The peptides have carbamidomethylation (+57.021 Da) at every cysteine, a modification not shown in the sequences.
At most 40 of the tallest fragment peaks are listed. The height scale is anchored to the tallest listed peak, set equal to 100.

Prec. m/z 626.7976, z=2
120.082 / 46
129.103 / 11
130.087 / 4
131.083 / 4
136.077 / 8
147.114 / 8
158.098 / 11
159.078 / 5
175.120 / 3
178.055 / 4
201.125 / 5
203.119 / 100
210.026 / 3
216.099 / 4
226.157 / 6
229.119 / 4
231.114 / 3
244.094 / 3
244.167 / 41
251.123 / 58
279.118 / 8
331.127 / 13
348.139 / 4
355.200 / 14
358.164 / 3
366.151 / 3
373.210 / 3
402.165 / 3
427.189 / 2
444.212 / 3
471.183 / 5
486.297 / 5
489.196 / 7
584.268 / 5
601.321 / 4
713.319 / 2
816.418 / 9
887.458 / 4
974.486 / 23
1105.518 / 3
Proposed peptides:
1. FMSASQDLEPK: 0.99
Formula: C54H85N13O19S
Share of listed intensity explained: 66%
Bond coverage: 9 of 10
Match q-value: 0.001
Protein: FYN-binding protein 1 (FYB1, O15117)
Protein positions: 180-190
Residues the ladder does not order: S5-Q6
Peak identities: 147.114 [y1], 244.167 [y2], 373.210 [y3], 486.297 [y4], 601.321 [y5], 816.418 [y7], 887.458 [y8], 974.486 [y9], 1105.518 [y10], 279.118 [b2], 366.151 [b3], 129.103 [y1-18], 130.087 [y1-17], 226.157 [y2-18], 355.200 [y3-18], 348.139 [b3-18], 251.123 [a2], 131.083 [int. SA-28], 159.078 [int. SA], 201.125 [int. DL-28], 216.099 [int. SQ], 229.119 [int. DL], 244.094 [int. QD], 331.127 [int. SQD], 358.164 [int. DLE], 402.165 [int. ASQD], 444.212 [int. SQDL], 120.082 [Imm-F]

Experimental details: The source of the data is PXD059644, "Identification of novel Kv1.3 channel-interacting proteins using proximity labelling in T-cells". Biological source: Homo sapiens. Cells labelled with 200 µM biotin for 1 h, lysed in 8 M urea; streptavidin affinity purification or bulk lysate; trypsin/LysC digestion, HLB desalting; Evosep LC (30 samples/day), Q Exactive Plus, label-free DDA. Enzyme used for proteolysis: trypsin. Charge deconvolution was applied to those fragments whose charge was readable.